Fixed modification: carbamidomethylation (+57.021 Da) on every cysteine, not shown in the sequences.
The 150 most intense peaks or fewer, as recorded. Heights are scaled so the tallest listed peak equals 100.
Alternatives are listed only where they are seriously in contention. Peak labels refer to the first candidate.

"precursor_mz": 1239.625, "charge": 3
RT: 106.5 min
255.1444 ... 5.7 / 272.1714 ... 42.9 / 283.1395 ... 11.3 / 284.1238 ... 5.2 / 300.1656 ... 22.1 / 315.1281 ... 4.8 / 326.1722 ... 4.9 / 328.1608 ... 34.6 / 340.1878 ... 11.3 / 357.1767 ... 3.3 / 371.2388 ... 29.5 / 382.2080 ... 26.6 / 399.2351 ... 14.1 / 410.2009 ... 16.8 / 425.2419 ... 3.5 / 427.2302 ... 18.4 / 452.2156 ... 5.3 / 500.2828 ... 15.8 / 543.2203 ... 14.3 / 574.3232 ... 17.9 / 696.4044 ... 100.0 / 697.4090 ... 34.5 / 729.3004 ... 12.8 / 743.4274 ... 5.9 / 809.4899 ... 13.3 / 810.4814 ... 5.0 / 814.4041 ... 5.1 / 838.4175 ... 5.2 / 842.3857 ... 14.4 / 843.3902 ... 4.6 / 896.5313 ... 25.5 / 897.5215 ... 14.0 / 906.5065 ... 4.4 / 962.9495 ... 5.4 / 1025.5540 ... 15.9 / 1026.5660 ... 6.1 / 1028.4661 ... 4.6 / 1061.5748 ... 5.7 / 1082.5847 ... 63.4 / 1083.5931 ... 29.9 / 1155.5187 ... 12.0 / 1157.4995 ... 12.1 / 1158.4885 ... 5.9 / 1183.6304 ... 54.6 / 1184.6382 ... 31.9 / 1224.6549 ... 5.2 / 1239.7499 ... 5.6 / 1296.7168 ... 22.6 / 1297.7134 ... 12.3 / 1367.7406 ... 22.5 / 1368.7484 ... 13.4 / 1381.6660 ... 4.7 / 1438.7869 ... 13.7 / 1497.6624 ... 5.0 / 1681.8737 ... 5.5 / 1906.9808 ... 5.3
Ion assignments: 272.1714 (y2); 371.2388 (y3); 500.2828 (y4); 696.4044 (y6); 809.4899 (y7); 1025.5540 (y9); 1082.5847 (y10); 1183.6304 (y11); 1296.7168 (y12); 1367.7406 (y13); 1438.7869 (y14); 1681.8737 (y16); 328.1608 (b4); 427.2302 (b5); 1155.5187 (b11); 255.1444 (y2-NH3); 340.1878 (y6-NH3++); 1906.9808 (y18-NH3); 410.2009 (b5-NH3); 300.1656 (a4); 399.2351 (a5); 284.1238 (internal-PAD); 315.1281 (internal-DQA); 326.1722 (internal-PVE); 357.1767 (internal-IDQ); 425.2419 (internal-PVEV); 543.2203 (internal-PADCV); 729.3004 (internal-PADCVW); 697.4090 (y6 M+1); 1026.5660 (y9 M+1); 1083.5931 (y10 M+1); 1184.6382 (y11 M+1); 1297.7134 (y12 M+1); 1368.7484 (y13 M+1)
Candidates:
* GGNVVPADCVWLGEEPLEIDQAALTGESLPVEVPR (fairly high)
PTMs: only the fixed ones
Formula: C163H258N42O55S
Intensity explained: 78%
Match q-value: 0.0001
Taxon: Phaeocystis antarctica
Order not fixed by the main ion series: G1-V4, P6-W11, L12-I19, D20-Q21, E27-S28, P30-V31, P34-R35

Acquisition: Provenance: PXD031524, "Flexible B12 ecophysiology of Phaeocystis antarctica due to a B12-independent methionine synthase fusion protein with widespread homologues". Sample: Phaeocystis antarctica. Protease for the digest: trypsin. Measured on Q Exactive.